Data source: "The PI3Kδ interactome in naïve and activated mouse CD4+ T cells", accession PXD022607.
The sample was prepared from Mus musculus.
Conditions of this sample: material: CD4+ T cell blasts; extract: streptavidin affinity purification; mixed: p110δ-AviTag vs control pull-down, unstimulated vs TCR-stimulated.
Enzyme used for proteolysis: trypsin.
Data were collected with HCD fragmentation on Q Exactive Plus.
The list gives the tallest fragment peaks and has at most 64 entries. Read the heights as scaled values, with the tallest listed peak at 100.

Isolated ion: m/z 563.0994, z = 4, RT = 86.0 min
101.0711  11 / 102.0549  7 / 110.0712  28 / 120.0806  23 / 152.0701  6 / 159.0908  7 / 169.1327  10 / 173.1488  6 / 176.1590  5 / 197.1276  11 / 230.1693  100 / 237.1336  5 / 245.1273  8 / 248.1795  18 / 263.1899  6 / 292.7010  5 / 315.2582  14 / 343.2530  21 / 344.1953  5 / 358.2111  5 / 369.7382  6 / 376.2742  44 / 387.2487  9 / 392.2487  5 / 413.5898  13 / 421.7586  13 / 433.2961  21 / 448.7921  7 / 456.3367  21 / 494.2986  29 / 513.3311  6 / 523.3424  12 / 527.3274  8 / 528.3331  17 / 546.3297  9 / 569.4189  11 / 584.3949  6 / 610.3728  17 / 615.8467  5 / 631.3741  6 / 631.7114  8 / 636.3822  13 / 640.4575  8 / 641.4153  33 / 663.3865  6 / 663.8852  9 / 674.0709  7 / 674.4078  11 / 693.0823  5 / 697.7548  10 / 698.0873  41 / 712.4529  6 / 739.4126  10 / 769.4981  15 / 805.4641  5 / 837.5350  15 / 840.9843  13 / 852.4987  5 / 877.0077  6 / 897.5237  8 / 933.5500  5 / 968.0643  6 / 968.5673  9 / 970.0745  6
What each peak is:
- y1, 376.2742
- y2, 433.2961
- y9^3+, 494.2986
- y10^2+, 805.4641
- y11^2+, 840.9843
- y12^2+, 897.5237
- y13^3+, 636.3822
- b1, 343.2530
- b2, 456.3367
- b3, 569.4189
- b4, 640.4575
- b5, 769.4981
- a1, 315.2582
- immonium Q, 101.0711
- immonium E, 102.0549
- tag ion, 230.1693
Interpretation: [TMT6plex]-ILLAELEQLK[TMT6plex]GQGK[TMT6plex] with a sodium ion in place of a proton (+21.982 Da); the site is not settled 90%
Protein match: Vimentin (Vim, P20152)
Protein positions: 130-143
Organism: Mus musculus